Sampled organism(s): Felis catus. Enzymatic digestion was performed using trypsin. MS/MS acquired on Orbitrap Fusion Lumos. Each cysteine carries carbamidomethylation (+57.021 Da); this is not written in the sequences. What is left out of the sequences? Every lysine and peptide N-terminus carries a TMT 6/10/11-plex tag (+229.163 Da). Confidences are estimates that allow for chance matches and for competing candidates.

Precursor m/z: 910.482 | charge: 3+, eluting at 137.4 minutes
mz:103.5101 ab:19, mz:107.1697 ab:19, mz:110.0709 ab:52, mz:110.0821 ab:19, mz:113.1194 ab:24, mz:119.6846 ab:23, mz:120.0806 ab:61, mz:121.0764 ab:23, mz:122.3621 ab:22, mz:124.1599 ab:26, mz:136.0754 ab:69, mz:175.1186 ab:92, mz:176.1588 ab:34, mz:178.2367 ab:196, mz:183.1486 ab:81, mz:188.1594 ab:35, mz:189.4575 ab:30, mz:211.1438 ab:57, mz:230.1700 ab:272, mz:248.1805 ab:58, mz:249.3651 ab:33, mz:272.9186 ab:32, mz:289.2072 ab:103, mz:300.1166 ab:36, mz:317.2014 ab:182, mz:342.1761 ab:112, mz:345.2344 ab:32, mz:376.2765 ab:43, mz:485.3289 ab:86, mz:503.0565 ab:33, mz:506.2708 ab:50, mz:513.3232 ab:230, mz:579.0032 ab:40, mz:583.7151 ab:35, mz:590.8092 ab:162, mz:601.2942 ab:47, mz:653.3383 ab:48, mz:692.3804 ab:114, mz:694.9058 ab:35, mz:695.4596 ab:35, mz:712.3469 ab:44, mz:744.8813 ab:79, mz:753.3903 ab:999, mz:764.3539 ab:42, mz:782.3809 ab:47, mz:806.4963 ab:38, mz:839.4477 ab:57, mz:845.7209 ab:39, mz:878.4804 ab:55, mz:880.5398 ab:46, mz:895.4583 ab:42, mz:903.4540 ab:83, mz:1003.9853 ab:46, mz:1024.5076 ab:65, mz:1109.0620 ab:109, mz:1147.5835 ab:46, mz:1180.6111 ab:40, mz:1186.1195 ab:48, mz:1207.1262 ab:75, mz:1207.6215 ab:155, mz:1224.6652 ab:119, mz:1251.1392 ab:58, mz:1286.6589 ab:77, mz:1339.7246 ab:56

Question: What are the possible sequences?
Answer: SPVPITTPSDPIDREIEFFPSR [99%]

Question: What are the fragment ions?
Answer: 120.0806 [imm(F)], 175.1186 [y1], 183.1486 [internal PI-CO], 211.1438 [internal PI], 230.1700 [tag ion], 289.2072 [a1], 300.1166 [internal PSD], 317.2014 [b1], 342.1761 [y3-NH3], 485.3289 [a3], 506.2708 [y4], 513.3232 [b3], 590.8092 [y9^2], 653.3383 [y5], 744.8813 [y12-NH3^2], 753.3903 [y12^2], 782.3809 [y6], 806.4963 [b6-H2O], 895.4583 [y7], 1003.9853 [y17^2], 1024.5076 [y8], 1109.0620 [y19^2], 1180.6111 [y9], 1186.1195 [b19^2], 1207.1262 [y21^2], 1207.6215 [y21^2 M+1], 1224.6652 [b10]